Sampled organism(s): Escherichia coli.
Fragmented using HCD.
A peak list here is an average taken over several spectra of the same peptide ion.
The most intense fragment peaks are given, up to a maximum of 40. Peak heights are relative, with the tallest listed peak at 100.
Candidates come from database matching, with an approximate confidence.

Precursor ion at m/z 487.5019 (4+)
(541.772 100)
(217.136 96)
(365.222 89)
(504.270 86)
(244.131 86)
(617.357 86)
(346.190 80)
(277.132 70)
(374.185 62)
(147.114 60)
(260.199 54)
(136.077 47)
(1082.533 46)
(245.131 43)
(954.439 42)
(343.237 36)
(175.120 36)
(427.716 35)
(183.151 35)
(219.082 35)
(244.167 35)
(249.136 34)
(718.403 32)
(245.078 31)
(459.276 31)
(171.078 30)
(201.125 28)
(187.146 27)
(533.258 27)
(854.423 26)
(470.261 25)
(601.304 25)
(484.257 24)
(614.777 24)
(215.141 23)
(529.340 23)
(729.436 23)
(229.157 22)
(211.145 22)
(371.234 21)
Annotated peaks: 541.77 -> b9^2, 504.27 -> y4, 244.13 -> b2, 617.36 -> y5, 147.11 -> y1, 260.20 -> y2, 136.08 -> immonium Y, 1082.53 -> b9, 427.72 -> b7^2, 718.40 -> y6, 245.08 -> int(DE), 187.15 -> int(TL-28), 533.26 -> b9-17^2, 854.42 -> b7, 484.26 -> b8^2, 215.14 -> int(TL), 371.23 -> y3-18
Top hit: KDGRYYAIDFTLDEIK
Estimated probability: 99%
PTMs: none; Formula: C89H135N21O28; Calculated mass: 1945.9785 Da; Share of listed intensity explained: 46%; Cleavages seen: 9 of 15; Protein: Glycerophosphodiester phosphodiesterase, periplasmic (glpQ, P09394); Location: 98-113; Organism: Escherichia coli; Residues the ladder does not order: K1-D2, G3-A7, D13-E14